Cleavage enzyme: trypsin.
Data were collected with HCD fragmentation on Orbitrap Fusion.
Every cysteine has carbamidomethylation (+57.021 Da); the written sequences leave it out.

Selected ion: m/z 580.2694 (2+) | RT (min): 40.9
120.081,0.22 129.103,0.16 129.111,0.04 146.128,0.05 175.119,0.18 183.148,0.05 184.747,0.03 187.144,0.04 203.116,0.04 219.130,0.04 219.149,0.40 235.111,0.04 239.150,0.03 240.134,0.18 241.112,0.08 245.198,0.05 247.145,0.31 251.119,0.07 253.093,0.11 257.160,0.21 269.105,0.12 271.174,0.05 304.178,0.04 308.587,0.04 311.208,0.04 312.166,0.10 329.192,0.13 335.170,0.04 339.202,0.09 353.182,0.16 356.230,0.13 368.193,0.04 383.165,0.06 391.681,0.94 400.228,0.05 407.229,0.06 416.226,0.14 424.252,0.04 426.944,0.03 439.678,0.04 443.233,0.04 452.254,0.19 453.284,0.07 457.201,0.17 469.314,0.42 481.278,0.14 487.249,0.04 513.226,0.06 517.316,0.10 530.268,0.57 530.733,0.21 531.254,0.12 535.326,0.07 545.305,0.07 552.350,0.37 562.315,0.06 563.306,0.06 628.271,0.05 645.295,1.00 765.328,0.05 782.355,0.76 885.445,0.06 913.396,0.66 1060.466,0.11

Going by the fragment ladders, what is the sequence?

The precursor ion at m/z 580.2694 carries charge 2+, so its neutral mass is 1158.524 Da.

y series (read from the C-terminus; start 19.018, water plus a proton):
y1 175.119: +156.101 = R
y3 329.192: +154.073 = perhaps G + P (order unknown)
y4 416.226: +87.034 = S
y5 530.268: +114.042 = N
y6 645.295: +115.027 = D
y7 782.355: +137.060 = H
y8 913.396: +131.041 = M
y9 1060.466: +147.070 = F
Last y ion to whole peptide (MH+): 99.07 = V

The steps fix VFMHDNS[154.073]R, where a mass stands for residues that they leave open.

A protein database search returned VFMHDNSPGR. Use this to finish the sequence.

- PG: calculated 154.074, observed 154.073
Peptide mass: 1158.524 Da (calculated).

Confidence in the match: 0.99
Assigned peaks: 120.081 = imm(F); 175.119 = y1+; 219.149 = a2+; 241.112 = MH-CO internal; 247.145 = b2+; 253.093 = HD internal; 269.105 = MH internal; 312.166 = y3-NH3+; 329.192 = y3+; 383.165 = y7-NH3++; 391.681 = y7++; 416.226 = y4+; 457.201 = y8++; 530.268 = y5+; 530.733 = y9++; 628.271 = y6-NH3+; 645.295 = y6+; 765.328 = y7-NH3+; 782.355 = y7+; 913.396 = y8+; 1060.466 = y9+